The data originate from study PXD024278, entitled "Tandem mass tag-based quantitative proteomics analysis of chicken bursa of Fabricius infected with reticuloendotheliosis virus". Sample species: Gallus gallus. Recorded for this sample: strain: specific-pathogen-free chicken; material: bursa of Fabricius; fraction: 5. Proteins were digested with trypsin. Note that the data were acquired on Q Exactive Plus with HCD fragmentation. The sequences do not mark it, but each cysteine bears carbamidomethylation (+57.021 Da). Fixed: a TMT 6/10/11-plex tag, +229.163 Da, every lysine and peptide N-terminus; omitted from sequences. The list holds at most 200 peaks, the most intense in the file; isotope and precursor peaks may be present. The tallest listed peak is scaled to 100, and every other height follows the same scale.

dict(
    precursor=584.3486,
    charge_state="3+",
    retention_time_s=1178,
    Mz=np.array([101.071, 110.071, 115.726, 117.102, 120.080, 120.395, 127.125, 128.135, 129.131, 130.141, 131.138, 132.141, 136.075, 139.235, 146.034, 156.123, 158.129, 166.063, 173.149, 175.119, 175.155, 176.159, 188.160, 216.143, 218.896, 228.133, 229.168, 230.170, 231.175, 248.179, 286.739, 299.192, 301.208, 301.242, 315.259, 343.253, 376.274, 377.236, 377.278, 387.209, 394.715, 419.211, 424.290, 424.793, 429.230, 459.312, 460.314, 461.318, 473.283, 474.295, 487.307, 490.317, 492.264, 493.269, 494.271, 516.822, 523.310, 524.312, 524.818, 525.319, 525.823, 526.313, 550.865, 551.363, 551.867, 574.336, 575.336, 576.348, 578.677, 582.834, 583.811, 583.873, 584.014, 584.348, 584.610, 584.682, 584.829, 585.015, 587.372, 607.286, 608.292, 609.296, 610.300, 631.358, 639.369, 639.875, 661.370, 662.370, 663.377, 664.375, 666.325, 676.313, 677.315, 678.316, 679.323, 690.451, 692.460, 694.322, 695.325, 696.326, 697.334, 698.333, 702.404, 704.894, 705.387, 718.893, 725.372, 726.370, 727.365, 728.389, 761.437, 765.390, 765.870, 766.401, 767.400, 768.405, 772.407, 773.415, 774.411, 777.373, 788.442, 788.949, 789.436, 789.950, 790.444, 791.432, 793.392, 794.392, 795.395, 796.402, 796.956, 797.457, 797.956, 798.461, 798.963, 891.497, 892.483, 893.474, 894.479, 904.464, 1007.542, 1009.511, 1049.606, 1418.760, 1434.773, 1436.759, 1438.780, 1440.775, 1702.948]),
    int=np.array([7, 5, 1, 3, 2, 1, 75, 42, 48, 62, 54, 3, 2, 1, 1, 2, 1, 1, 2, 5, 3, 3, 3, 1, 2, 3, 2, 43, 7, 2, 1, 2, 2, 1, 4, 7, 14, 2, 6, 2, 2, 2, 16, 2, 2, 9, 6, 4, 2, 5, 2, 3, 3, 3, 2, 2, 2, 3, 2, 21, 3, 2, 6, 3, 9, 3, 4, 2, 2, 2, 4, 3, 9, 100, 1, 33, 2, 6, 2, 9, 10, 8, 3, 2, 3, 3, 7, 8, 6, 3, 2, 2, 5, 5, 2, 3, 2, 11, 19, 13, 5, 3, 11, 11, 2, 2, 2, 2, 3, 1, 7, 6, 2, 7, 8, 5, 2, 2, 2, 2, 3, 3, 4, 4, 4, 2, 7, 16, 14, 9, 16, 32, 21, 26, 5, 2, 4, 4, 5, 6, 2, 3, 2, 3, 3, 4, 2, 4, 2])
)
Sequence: LMIDSDKNK (very high, 99%)
Elemental formula: C68[13C]12H138N15[15N]3O22S | Monoisotopic mass: 1750.0267 Da | Cleavages seen: 8 of 8 | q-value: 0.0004
Fragment ions: {"376.274": "y1", "490.317": "y2", "424.290": "y3++", "525.319": "y5++", "639.369": "y7++", "704.894": "y8++", "343.253": "b1", "474.295": "b2", "587.372": "b3", "702.404": "b4", "789.436": "b5", "904.464": "b6", "631.358": "b7++", "315.259": "a1", "761.437": "a5", "578.677": "p-NH3+++", "584.348": "p+++", "230.170": "intact tag", "127.125": "reporter ion", "128.135": "reporter ion", "129.131": "reporter ion", "130.141": "reporter ion", "131.138": "reporter ion", "132.141": "reporter ion isotope", "231.175": "intact tag isotope", "377.278": "y1 isotope", "424.793": "y3++ isotope", "525.823": "y5++ isotope", "584.682": "p+++ isotope", "585.015": "p+++ 2nd isotope", "639.875": "y7++ isotope"}